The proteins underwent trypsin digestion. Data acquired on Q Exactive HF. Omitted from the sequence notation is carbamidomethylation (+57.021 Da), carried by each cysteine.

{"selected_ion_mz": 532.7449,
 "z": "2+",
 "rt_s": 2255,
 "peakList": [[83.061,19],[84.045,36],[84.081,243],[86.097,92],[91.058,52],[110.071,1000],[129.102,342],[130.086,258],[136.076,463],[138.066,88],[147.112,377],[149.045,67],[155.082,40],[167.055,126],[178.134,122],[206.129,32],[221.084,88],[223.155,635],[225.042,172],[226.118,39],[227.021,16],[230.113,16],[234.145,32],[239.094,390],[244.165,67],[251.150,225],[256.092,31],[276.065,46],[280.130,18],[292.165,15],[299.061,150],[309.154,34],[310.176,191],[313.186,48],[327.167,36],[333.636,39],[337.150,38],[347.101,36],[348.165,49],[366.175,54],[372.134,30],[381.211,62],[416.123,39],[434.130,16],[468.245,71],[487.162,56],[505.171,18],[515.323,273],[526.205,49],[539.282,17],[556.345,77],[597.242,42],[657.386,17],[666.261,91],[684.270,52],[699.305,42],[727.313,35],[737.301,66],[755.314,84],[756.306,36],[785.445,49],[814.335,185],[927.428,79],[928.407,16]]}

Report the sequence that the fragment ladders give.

The neutral mass is 1063.475 Da for the 2+ precursor at m/z 532.7449.

y ions: C-terminus first, starting mass water plus a proton (19.018):
y1 147.112: +128.094 = K
y2 310.176: +163.064 = Y
y3 381.211: +71.035 = A
y4 468.245: +87.034 = S
y5 539.282: +71.037 = A
y6 699.305: +160.023 = C(+57.02)
y7 814.335: +115.030 = D
y8 927.428: +113.093 = L/I
Remaining mass between the last y ion and MH+: 137.05 = H

b series, reading in from the N-terminus, initial value a proton (1.007):
b2 251.150: +250.143 = possibly H + L/I
b3 366.175: +115.025 = D
b4 526.205: +160.030 = C(+57.02)
b5 597.242: +71.037 = A
b6 684.270: +87.028 = S
b7 755.314: +71.044 = A
From the final b ion to the full peptide (MH+, water subtracted): 291.16 = possibly K + Y

The peptide assignment is HIDCASAYK, for which the calculated mass is 1063.476 Da. Telling L from I takes more than these masses.

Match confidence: 99%
Matched peaks:
* 84.081 = K-NH3 immonium
* 86.097 = L/I immonium
* 110.071 = H immonium
* 129.102 = y1-H2O
* 130.086 = y1-NH3
* 136.076 = Y immonium
* 147.112 = y1
* 223.155 = a2
* 230.113 = int(ASA)
* 251.150 = b2
* 276.065 = int(DC)
* 292.165 = y2-H2O
* 310.176 = y2
* 333.636 = b6-H2O^2
* 347.101 = int(DCA)
* 348.165 = b3-H2O
* 366.175 = b3
* 381.211 = y3
* 434.130 = int(DCAS)
* 468.245 = y4
* 526.205 = b4
* 539.282 = y5
* 597.242 = b5
* 666.261 = b6-H2O
* 684.270 = b6
* 699.305 = y6
* 727.313 = a7
* 737.301 = b7-H2O
* 755.314 = b7
* 814.335 = y7
* 927.428 = y8